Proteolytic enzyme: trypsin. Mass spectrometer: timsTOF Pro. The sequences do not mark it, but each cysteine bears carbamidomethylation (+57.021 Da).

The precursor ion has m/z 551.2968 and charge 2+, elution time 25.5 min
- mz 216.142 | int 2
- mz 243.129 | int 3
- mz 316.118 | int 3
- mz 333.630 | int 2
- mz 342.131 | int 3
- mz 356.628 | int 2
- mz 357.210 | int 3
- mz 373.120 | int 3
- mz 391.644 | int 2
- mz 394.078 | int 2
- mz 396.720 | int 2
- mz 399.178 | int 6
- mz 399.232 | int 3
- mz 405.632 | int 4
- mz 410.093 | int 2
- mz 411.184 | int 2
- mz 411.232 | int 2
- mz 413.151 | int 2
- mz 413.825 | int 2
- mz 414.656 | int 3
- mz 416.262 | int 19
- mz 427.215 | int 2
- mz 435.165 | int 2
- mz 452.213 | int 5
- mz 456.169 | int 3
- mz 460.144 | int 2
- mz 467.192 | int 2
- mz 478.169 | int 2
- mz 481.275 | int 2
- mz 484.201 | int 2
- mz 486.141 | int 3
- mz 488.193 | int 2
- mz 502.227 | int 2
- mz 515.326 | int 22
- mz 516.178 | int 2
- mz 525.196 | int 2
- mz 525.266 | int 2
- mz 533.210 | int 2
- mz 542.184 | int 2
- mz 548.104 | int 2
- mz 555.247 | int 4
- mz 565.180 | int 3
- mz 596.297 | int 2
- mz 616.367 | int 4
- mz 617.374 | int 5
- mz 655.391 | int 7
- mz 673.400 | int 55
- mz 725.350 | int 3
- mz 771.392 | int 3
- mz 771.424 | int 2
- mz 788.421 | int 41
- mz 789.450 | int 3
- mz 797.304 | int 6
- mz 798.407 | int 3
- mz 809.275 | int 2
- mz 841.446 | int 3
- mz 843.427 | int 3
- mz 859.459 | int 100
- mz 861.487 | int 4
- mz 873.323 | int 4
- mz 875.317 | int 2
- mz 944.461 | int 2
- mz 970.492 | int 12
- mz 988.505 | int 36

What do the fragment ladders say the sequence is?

Charge 2+ and m/z 551.2968 put the neutral mass of the precursor at 1100.579 Da.

Starting from water plus a proton (19.018), the y series reads from the C-terminus:
y? 416.262: +397.244 = a gap of unknown composition
y? 515.326: +99.064 = V
y? 616.367: +101.041 = T
y? 673.400: +57.033 = G
y? 788.421: +115.021 = D
y? 859.459: +71.038 = A
y? 988.505: +129.046 = E
How far from the last y ion to MH+? 113.08 = L/I

Putting the steps together: LEADGTV[gap 397.244]. This is not a full sequence. Mass does not tell L from I, so L stands for either.

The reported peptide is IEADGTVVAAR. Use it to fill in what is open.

VAAR weighs 397.244, for the gap of 397.244.
The peptide's calculated mass is 1100.583 Da.

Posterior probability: 0.99
Annotated peaks: {"243.129": "b2", "357.210": "GTVV internal", "399.232": "y4-17", "411.184": "b4-18", "416.262": "y4", "515.326": "y5", "616.367": "y6", "655.391": "y7-18", "673.400": "y7", "771.392": "y8-17", "788.421": "y8", "841.446": "y9-18", "859.459": "y9", "970.492": "y10-18", "988.505": "y10"}